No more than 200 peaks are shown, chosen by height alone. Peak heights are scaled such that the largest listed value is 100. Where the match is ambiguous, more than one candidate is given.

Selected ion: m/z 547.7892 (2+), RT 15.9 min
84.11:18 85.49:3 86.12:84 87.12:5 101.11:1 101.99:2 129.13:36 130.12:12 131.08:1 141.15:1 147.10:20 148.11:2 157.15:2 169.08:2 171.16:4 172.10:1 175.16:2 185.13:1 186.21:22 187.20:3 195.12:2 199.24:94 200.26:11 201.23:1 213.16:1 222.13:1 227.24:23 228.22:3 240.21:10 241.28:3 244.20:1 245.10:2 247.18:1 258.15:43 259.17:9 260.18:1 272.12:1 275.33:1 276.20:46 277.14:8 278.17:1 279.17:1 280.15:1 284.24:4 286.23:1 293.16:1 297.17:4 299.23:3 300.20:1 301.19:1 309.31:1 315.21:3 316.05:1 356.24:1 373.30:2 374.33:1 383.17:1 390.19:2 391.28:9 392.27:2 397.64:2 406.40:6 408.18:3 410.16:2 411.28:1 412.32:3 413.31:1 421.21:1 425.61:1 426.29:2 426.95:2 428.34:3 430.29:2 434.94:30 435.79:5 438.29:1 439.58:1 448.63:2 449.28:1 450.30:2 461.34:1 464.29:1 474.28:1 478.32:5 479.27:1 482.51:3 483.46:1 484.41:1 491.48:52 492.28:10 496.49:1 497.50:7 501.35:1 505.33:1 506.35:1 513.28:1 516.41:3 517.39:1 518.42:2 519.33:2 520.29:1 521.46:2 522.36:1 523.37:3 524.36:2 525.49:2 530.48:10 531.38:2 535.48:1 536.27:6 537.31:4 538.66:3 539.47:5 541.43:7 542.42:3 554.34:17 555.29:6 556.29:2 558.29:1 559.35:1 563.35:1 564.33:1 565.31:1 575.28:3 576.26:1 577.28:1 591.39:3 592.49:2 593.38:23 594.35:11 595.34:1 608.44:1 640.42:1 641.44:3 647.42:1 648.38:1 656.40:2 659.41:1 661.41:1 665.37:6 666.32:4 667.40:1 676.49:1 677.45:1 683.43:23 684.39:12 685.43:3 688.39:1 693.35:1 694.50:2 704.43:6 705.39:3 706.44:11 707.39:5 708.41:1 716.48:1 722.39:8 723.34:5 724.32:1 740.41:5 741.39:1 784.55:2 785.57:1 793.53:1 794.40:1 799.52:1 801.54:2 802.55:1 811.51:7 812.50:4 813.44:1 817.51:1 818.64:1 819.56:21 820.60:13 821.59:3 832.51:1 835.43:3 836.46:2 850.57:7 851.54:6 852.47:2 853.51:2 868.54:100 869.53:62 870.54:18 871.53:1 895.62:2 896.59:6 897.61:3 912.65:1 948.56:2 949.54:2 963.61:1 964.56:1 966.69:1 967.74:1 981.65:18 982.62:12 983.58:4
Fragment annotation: 129.13: y1-H2O, 147.10: y1, 199.24: a2, 227.24: b2, 276.20: y2, 284.24: b3, 391.28: y3, 392.27: y3 iso1, 412.32: b4, 413.31: b4 iso1, 434.94: y7++, 491.48: y8++, 523.37: b5-H2O, 536.27: y4-H2O, 541.43: b5, 542.42: b5 iso1, 554.34: y4, 555.29: y4 iso1, 665.37: y5-H2O, 683.43: y5, 684.39: y5 iso1, 704.43: b6, 705.39: b6 iso1, 811.51: y6, 812.50: y6 iso1, 819.56: b7, 820.60: b7 iso1, 850.57: y7-H2O, 868.54: y7, 869.53: y7 iso1, 981.65: y8, 982.62: y8 iso1
Best hit: LLGKEYDEK (0.99)
Modified residues: none; Calculated mass: 1093.5655 Da; Error: -1.5 ppm; Intensity explained: 52%; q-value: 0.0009; Taxon: Toxoplasma gondii; Neutral mass: 1093.564 Da; Residues whose order the peaks leave open: none

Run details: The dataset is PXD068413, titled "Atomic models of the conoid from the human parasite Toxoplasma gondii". Source species: Toxoplasma gondii. Cleavage enzyme: trypsin. Instrument used: Orbitrap Eclipse. MS2 resolution: low (0.5 m/z tolerance).